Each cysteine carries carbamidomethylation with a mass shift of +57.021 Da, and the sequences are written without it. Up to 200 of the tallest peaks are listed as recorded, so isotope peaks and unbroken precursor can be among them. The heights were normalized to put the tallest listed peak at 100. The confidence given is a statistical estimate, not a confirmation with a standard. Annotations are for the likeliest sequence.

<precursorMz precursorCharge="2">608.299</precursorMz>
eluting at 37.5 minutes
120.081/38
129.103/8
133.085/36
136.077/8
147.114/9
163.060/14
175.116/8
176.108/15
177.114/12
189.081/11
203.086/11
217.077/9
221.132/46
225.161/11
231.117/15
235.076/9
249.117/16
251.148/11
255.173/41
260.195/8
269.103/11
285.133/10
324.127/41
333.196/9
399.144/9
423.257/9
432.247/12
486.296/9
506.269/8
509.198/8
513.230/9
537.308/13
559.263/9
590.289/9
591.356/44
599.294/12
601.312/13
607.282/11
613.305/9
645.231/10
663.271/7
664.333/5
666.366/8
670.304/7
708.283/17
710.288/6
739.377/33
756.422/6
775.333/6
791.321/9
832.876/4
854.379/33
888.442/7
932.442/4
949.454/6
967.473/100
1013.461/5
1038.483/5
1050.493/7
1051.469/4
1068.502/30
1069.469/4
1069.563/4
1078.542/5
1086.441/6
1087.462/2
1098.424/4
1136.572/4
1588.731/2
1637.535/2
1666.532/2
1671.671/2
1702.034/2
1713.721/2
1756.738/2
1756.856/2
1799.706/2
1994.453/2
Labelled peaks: 147.114 = y(1) +K | 260.195 = y(2) +I | 423.257 = y(3) +Y | 537.308 = y(4) +N | 854.379 = y(7) +DSD | 967.473 = y(8) +L | 1068.502 = y(9) +T | 249.117 = b(2) +FT | 1069.469 = b(9) | 129.103 = y(1)-H2O | 949.454 = y(8)-H2O | 1050.493 = y(9)-H2O | 231.117 = b(2)-H2O | 775.333 = b(7)-H2O | 1051.469 = b(9)-H2O | 221.132 = a(2) | 599.294 = precursor-H2O^2 | 120.081 = Imm-F | 136.077 = Imm-Y
Plausible peptides:
1. FTLDSDNYIK (confidence 0.99)
Modifications: none; Intensity explained: 39%; Cleavages seen: 7 of 9; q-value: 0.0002; Observed mass: 1214.583 Da; Order taken from the database: D4-D6

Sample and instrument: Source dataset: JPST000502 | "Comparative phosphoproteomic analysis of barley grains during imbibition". Embryos from imbibed half-grains were extracted in 8 M urea, digested with Lys-C and trypsin, and SDB-XC desalted. Phosphopeptides were enriched by HAMMOC titania tips and analysed by LC-MS/MS on a TripleTOF 5600. Experimental condition: organism: Hordeum vulgare; strain: Golden Promise; material: embryo; extract: phosphopeptide enrichment (HAMMOC, titania). Cleavage enzyme: trypsin. Instrument = TripleTOF 5600.